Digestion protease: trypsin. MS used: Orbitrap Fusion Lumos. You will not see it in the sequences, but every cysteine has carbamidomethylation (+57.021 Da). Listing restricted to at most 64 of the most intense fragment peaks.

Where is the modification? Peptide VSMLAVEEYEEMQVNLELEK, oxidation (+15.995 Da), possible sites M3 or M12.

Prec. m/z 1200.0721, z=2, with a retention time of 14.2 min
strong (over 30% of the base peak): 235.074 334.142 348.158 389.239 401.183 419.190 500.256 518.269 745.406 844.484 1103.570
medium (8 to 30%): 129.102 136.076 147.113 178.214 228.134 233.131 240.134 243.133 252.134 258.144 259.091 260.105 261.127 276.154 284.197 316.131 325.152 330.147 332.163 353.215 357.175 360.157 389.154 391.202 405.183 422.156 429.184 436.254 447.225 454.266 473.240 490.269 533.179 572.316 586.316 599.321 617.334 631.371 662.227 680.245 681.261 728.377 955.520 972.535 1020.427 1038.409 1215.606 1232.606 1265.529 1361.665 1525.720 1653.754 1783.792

The location is M3: VSM(+15.99)LAVEEYEEMQVNLELEK. The observation of b(3) at 334.142, b(5) at 518.269 and y(9) at 1103.570 is consistent with M3 and inconsistent with M12.

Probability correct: 99%
Assigned peaks:
129.102	y(1)-H2O
136.076	immonium Y
147.113	y(1)
228.134	QV internal
233.131	M(+15.99)L-CO internal
235.074	SM(+15.99) internal
243.133	LE internal
258.144	y(2)-H2O
259.091	EE internal
260.105	MQ internal
261.127	M(+15.99)L internal
276.154	y(2)
284.197	LAV internal
316.131	b(3)-H2O
330.147	SM(+15.99)L-H2O internal
332.163	M(+15.99)LA internal
334.142	b(3)
348.158	SM(+15.99)L internal
357.175	NLE internal
389.239	y(3)
422.156	EEY internal
447.225	b(4)
454.266	b(5)-CH4SO
490.269	a(5)
500.256	b(5)-H2O
518.269	b(5)
599.321	b(6)-H2O
617.334	b(6)
631.371	y(5)
728.377	b(7)-H2O
745.406	y(6)
844.484	y(7)
955.520	y(8)-NH3
972.535	y(8)
1103.570	y(9)
1215.606	y(10)-NH3
1232.606	y(10)
1361.665	y(11)
1653.754	y(13)